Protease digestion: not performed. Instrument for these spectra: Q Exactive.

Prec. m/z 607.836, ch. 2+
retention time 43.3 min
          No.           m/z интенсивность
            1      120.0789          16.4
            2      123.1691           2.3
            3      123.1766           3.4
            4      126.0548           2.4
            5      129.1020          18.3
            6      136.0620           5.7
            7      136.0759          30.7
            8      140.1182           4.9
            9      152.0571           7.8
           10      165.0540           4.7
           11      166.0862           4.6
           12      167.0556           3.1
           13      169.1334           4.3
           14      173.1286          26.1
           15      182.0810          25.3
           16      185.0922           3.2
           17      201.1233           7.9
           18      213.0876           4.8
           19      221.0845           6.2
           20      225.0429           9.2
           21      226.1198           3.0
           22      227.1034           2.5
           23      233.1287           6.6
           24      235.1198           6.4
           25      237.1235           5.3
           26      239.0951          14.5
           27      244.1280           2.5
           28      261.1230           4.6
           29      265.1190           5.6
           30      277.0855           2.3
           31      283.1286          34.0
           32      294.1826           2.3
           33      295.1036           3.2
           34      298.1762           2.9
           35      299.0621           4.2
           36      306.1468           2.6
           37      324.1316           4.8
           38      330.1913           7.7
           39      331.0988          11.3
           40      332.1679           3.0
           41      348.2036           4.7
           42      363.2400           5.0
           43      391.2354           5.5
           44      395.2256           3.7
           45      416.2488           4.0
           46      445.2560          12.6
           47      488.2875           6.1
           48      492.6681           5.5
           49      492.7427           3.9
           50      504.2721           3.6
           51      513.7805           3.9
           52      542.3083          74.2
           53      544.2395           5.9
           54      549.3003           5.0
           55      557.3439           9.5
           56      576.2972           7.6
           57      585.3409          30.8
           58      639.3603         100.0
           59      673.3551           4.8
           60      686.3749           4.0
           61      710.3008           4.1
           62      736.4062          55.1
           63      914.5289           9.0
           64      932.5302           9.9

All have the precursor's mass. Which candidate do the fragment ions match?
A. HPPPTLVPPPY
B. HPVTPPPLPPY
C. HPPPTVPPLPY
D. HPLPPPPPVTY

D; HPLPPPPPVTY. Matched ions (b and y): 3 for A, 2 for B, 3 for C and 11 for D.

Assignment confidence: near certain, 99%
Matched peaks: y1 182.0810 | y2 283.1286 | y5 576.2972 | y6 673.3551 | b2 235.1198 | b3 348.2036 | b4 445.2560 | b5 542.3083 | b6 639.3603 | b7 736.4062 | b9 932.5302 | y2-H2O 265.1190 | b3-H2O 330.1913 | b9-H2O 914.5289 | VT-CO internal 173.1286 | VT internal 201.1233 | PPV internal 294.1826 | PVT internal 298.1762 | PPPV internal 391.2354 | PPVT internal 395.2256 | PPPPV internal 488.2875 | PPPPPV internal 585.3409 | Y immonium 136.0759